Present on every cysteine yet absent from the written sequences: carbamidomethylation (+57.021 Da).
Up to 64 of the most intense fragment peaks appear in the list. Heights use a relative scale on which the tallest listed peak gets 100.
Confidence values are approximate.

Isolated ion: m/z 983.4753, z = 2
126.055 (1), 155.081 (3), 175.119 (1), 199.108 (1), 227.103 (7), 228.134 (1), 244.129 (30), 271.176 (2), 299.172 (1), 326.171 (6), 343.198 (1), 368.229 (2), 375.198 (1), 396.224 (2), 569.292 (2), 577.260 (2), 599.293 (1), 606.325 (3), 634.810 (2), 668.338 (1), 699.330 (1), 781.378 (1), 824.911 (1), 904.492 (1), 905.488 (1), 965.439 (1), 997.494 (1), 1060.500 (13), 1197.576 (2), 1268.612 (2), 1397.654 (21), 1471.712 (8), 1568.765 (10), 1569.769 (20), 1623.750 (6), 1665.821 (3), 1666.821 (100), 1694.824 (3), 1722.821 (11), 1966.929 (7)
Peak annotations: 244.13 y3; 326.17 int PEV; 343.20 y4; 569.29 y6; 599.29 b11++; 634.81 b12++; 668.34 b6; 699.33 b13++; 997.49 b9; 1197.58 b11; 1268.61 b12; 1397.65 b13; 1623.75 b15; 1694.82 a16; 1722.82 b16
Best match: LDRPADETVAEAEPEVPGA - very likely
Modified residues: none
Monoisotopic mass: 1964.9327 Da
Precursor mass error: +1.7 ppm
Explained intensity: 32%
Cleavages seen: 7 of 18
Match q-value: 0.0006
Neutral mass: 1964.936 Da

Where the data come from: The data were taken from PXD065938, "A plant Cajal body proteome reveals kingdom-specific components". The sample derives from Nicotiana benthamiana. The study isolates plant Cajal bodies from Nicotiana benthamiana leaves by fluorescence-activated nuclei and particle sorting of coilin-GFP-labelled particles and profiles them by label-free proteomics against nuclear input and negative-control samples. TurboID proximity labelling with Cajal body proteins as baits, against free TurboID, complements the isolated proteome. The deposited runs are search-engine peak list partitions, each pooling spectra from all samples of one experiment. The peptides result from digestion with trypsin. Fragment peaks have been charge-reduced to 1+ wherever their charge could be determined.